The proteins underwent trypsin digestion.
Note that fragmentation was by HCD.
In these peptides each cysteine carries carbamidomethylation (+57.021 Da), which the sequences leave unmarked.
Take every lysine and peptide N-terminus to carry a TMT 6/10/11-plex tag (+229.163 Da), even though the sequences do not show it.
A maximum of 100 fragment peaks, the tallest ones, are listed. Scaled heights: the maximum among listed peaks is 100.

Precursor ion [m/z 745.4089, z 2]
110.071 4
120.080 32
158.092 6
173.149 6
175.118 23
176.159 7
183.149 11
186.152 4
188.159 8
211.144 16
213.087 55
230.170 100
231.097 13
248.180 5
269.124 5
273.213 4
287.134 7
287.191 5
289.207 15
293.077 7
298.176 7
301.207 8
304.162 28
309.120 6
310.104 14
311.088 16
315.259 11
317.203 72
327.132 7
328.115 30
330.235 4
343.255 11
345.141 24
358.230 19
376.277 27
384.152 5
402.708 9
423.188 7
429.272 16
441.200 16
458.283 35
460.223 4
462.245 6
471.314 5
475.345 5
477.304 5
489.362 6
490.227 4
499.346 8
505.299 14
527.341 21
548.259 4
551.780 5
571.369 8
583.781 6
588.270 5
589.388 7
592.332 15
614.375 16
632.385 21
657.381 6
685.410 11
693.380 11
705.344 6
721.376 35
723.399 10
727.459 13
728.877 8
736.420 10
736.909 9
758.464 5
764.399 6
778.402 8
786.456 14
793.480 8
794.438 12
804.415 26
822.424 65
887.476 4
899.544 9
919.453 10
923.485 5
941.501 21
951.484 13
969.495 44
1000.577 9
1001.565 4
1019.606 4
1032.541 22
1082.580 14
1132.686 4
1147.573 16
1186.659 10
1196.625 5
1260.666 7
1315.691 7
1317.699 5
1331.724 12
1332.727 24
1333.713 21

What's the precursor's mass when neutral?
A neutral mass of 1488.803 Da follows from (m/z − 1.00728) × 2.

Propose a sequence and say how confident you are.
* LDINTLTGEER: 0.99

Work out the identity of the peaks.
  158.092 y1-17
  175.118 y1
  230.170 cleaved tag
  287.134 y2-17
  304.162 y2
  315.259 a1
  343.255 b1
  458.283 b2
  460.223 y8(2+)
  490.227 y4
  571.369 b3
  685.410 b4
  758.464 a5
  786.456 b5
  899.544 b6
  919.453 y8
  1000.577 b7
  1032.541 y9
  1147.573 y10
  1186.659 b9
  1315.691 b10

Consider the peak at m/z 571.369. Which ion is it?
mz=571.369; ion=b3; description=the first 3 residues (LDI), charge 1+

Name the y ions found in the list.
y1, y2, y4, y8, y9 and y10.

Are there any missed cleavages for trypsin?
No.